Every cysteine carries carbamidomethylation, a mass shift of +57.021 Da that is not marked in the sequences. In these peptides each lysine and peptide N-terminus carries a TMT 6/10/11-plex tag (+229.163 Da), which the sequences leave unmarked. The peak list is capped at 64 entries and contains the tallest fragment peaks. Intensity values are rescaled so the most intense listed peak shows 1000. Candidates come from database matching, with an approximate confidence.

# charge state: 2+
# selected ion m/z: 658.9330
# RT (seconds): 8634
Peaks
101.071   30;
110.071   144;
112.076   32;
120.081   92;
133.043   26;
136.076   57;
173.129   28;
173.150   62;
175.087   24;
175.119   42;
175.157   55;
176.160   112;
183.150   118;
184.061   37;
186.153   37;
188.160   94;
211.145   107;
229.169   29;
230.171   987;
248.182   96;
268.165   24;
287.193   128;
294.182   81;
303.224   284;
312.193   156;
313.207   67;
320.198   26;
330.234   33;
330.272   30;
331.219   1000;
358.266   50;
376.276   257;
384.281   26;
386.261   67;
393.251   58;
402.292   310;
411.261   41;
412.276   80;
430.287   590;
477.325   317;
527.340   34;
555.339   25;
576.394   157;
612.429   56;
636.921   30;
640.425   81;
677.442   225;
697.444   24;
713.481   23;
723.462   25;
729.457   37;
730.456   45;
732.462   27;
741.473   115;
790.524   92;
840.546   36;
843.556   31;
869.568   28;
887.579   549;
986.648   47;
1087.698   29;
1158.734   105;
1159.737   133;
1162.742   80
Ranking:
- TVPLTVTK	very high, 99%
Formula: C55[13C]8H111N11[15N]2O16
Monoisotopic mass: 1315.8481 Da
Mass error: +2.6 ppm
Matched intensity: 74%
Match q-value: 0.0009
Protein match: Target of EGR1 protein 1 (Toe1, Q9D2E2)
Position in protein: 483-490
Observed mass: 1315.851 Da
Residues the ladder does not order: none
Peak identities: 183.150 = int PL-CO; 211.145 = int PL; 230.171 = cleaved tag; 294.182 = int PLT-H2O; 303.224 = a1; 312.193 = int PLT; 331.219 = b1; 358.266 = y1-H2O; 376.276 = y1; 402.292 = a2; 411.261 = int VPLT; 412.276 = b2-H2O; 430.287 = b2; 477.325 = y2; 527.340 = b3; 576.394 = y3; 612.429 = a4; 640.425 = b4; 677.442 = y4; 713.481 = a5; 723.462 = b5-H2O; 741.473 = b5; 790.524 = y5; 840.546 = b6; 869.568 = y6-H2O; 887.579 = y6; 986.648 = y7

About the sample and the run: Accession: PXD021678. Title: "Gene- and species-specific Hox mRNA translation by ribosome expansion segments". Sampled organism(s): Mus musculus. Experimental condition: strain: C3H/10T1/2; material: cell lysate; extract: 4xS1m aptamer RNA pulldown, RNase A eluate. Proteolysis was carried out with trypsin. Instrument and fragmentation method: LTQ Orbitrap Elite, HCD.